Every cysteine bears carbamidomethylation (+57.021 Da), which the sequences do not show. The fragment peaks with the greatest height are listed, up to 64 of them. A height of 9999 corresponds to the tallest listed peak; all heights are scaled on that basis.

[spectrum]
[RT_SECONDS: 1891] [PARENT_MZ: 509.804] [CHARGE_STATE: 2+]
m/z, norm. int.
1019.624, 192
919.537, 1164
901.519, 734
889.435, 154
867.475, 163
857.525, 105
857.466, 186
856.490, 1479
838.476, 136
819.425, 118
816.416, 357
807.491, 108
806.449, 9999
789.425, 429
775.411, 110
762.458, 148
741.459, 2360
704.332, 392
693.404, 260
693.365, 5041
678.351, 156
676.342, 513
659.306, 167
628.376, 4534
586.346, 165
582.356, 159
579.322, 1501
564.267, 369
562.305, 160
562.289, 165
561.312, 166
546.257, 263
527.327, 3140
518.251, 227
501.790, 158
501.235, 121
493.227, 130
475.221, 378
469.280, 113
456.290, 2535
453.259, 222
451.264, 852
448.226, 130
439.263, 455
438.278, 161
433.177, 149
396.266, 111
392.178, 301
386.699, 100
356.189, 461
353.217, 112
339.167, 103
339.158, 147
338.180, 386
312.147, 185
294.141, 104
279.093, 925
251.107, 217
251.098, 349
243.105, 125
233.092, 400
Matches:
#1 VILNQLYR (99%)
PTMs: none; Chemical formula: C47H79N13O12; Monoisotopic mass: 1017.5971 Da; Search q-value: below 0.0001; Organism: Caulobacter vibrioides; Measured neutral mass: 1017.593 Da; Order not fixed by the main ion series: Y7-R8
Explained peaks: y2 = 338.180 | y3 = 451.264 | y4 = 579.322 | y5 = 693.365 | y6 = 806.449 | y7 = 919.537 | y4-H2O = 561.312 | y5-NH3 = 676.342 | y6-NH3 = 789.425 | int. LNQ = 356.189

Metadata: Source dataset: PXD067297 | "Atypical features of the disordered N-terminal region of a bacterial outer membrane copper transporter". The sample originates from Caulobacter vibrioides NA1000. Proteins were digested with trypsin. The experiment used timsTOF Pro as its mass spectrometer.